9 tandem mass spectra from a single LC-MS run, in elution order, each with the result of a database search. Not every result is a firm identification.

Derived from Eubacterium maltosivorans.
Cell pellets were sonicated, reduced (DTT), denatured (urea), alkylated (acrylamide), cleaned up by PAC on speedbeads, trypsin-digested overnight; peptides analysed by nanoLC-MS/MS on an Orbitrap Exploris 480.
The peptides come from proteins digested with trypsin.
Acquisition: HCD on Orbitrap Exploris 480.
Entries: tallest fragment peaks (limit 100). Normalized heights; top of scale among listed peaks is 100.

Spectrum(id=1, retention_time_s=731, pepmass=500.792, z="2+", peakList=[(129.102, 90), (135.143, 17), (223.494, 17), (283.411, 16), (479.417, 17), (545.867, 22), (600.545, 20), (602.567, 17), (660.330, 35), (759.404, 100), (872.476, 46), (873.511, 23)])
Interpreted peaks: y5 660.330 | y6 759.404 | y7 872.476
Candidate peptides: {"KIVEELNR": 0.90}
Bond coverage: 3 of 7
Taxon: Eubacterium maltosivorans
Precursor neutral mass: 999.569 Da

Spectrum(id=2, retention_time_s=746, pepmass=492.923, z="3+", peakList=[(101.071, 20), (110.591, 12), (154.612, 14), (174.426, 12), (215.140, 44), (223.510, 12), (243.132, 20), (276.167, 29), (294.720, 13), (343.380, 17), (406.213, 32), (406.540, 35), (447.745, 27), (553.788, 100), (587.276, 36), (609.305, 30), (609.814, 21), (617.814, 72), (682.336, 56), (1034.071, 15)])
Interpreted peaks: y2 276.167 | y7^2 447.745 | y9^2 553.788 | y10^2 617.814 | y11^2 682.336 | b2 243.132 | y10-17^2 609.305 | a2 215.140 | imm. Q 101.071
Candidate peptides: {"LEQPDRVPHETR": 0.90}
Bond coverage: 5 of 11
Precursor neutral mass: 1475.747 Da

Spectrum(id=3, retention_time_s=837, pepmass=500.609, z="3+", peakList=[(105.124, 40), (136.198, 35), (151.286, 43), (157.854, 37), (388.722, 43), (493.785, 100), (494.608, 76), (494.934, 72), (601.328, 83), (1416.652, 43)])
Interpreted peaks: y9^2 493.785 | y11^2 601.328 | precursor-18^3 494.608 | precursor-17^3 494.934
Candidate peptides: {"QAVTNPDRTVASIK": 0.60}
Precursor neutral mass: 1498.805 Da

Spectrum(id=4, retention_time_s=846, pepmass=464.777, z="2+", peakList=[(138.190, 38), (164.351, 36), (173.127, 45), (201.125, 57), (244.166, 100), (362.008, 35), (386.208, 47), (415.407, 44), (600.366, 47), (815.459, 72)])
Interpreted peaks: y2 244.166 | y6 600.366 | y8 815.459 | b2 201.125 | b4 386.208 | a2 173.127
Candidate peptides: {"LSQGLSVPK": 0.99}
Bond coverage: 5 of 8
Taxon: Eubacterium maltosivorans
Precursor neutral mass: 927.539 Da

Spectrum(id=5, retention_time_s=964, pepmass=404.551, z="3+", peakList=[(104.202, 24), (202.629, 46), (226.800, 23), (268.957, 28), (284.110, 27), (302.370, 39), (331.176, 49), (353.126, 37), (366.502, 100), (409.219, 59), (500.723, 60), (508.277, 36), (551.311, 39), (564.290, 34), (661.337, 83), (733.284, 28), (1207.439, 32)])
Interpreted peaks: y4 564.290 | y5 661.337 | y5^2 331.176 | b4 551.311 | b3-18^2 202.629
Candidate peptides: {"RKHEPFQNR": 0.90}
Bond coverage: 2 of 8
Taxon: Eubacterium maltosivorans
Precursor neutral mass: 1210.631 Da

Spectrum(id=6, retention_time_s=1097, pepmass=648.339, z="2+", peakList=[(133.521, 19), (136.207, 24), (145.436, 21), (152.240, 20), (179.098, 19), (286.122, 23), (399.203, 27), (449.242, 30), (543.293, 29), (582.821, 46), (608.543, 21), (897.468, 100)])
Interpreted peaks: y5 543.293 | y8 897.468 | y8^2 449.242 | y11^2 582.821 | b3 286.122 | b4 399.203
Candidate peptides: {"MPGLPKEPAAER": 0.90}
Bond coverage: 4 of 11
Taxon: Eubacterium maltosivorans
Precursor neutral mass: 1294.663 Da

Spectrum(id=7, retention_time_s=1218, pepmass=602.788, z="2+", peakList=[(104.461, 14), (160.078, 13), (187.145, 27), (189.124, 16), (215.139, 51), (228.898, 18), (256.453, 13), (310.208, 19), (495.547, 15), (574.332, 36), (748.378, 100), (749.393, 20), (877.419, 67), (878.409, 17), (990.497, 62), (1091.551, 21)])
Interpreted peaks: y2 189.124 | y7 748.378 | y8 877.419
Candidate peptides: {"NVNETLESEAV": 0.90}
Bond coverage: 3 of 10
Taxon: Eubacterium maltosivorans
Precursor neutral mass: 1203.561 Da

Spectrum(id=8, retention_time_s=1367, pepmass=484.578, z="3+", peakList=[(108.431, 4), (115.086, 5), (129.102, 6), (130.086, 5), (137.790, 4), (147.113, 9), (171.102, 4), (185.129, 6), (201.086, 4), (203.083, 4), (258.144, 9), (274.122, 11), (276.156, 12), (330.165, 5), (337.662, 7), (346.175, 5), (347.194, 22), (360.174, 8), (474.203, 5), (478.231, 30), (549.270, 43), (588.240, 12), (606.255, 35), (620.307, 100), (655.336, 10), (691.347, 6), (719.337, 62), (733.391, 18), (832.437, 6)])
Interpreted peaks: y1 147.113 | y2 276.156 | y3 347.194 | y4 478.231 | y5 549.270 | y6 620.307 | y7 733.391 | b5 606.255 | b6 719.337 | b6^2 360.174 | y1-18 129.102 | y1-17 130.086 | y2-18 258.144 | y3-17 330.165 | b5-18 588.240 | b6-64 655.336 | a6 691.347 | internal-IA 185.129 | internal-AE 201.086 | internal-AM 203.083 | internal-AAM 274.122
Candidate peptides: {"M(+15.99)NKSELIAAMAEK": 0.99}
Bond coverage: 8 of 12
Taxon: Eubacterium maltosivorans
Precursor neutral mass: 1450.712 Da

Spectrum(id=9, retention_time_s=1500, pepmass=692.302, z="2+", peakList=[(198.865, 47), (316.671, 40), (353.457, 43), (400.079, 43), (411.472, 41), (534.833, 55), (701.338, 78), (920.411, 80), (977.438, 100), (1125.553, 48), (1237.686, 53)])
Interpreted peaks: y8 920.411 | y9 977.438
Candidate peptides: {"GAMFGPEGEGFER": 0.60}
Precursor neutral mass: 1382.589 Da